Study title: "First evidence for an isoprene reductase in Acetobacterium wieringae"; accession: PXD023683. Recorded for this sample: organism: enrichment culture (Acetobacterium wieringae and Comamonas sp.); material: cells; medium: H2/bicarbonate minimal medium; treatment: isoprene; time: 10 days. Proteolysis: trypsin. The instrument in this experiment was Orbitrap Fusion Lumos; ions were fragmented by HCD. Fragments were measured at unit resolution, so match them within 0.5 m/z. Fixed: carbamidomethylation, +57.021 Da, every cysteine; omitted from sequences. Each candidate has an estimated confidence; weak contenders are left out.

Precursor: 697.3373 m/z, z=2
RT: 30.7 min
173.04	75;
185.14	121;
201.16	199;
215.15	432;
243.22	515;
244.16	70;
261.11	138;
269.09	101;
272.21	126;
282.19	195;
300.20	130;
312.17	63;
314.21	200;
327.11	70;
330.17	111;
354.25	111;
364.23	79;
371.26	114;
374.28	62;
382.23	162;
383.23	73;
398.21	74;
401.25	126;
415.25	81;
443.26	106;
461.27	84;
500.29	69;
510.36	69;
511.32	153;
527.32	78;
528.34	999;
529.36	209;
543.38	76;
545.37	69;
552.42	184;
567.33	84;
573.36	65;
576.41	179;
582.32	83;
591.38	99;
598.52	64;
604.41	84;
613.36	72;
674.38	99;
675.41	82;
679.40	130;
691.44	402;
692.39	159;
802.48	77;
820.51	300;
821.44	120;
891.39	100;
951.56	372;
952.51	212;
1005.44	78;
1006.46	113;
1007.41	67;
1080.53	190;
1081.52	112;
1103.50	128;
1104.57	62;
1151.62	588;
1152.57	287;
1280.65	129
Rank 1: IEAEMEYPGNIK (strong)
Mods: none
Monoisotopic mass: 1392.6595 Da
Intensity explained: 61%
Order not fixed by the main ion series: P8-G9, N10-K12
Assignments: 215.15 -> a2, 243.22 -> b2, 314.21 -> b3, 374.28 -> y3, 415.25 -> a4, 443.26 -> b4, 510.36 -> y5-H2O, 511.32 -> y5-NH3, 528.34 -> y5, 529.36 -> y5 isotope, 567.33 -> y10-H2O++, 576.41 -> y10++, 674.38 -> y6-NH3, 691.44 -> y6, 692.39 -> y6 isotope, 802.48 -> y7-H2O, 820.51 -> y7, 821.44 -> y7 isotope, 951.56 -> y8, 952.51 -> y8 isotope, 1080.53 -> y9, 1081.52 -> y9 isotope, 1151.62 -> y10, 1152.57 -> y10 isotope, 1280.65 -> y11